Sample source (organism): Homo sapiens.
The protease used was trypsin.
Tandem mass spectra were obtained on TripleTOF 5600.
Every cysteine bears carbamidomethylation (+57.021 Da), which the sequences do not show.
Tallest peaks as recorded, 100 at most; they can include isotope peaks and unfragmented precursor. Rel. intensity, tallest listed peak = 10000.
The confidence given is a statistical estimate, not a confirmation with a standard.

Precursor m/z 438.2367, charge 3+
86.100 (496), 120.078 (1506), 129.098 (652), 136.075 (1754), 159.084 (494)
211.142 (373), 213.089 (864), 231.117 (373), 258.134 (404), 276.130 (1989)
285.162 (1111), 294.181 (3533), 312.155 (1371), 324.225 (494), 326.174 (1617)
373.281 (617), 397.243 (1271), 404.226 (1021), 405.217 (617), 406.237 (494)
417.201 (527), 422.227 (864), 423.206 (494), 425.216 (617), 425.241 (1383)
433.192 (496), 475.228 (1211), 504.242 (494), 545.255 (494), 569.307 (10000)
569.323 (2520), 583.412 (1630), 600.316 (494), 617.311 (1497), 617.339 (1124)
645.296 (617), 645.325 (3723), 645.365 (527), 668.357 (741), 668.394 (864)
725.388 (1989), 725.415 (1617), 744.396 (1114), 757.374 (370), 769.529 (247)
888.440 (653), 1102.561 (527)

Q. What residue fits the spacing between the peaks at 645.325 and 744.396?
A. Subtraction gives 99.071, which matches the residue mass of valine (V) (99.068).

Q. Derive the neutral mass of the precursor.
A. 1311.688 Da [(m/z − 1.00728) × 3].

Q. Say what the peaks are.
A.
294.181	y2
569.307	y4
285.162	y4++
725.388	y6
1102.561	y9
600.316	y10++
211.142	b2
326.174	b3
425.241	b4
645.325	b6
744.396	b7
405.217	y3-NH3
397.243	a4
213.089	int. PD
312.155	int. PDV
423.206	int. FQF
120.078	F immonium
136.075	Y immonium

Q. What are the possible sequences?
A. LPDVYGVFQFK
Probability: 99%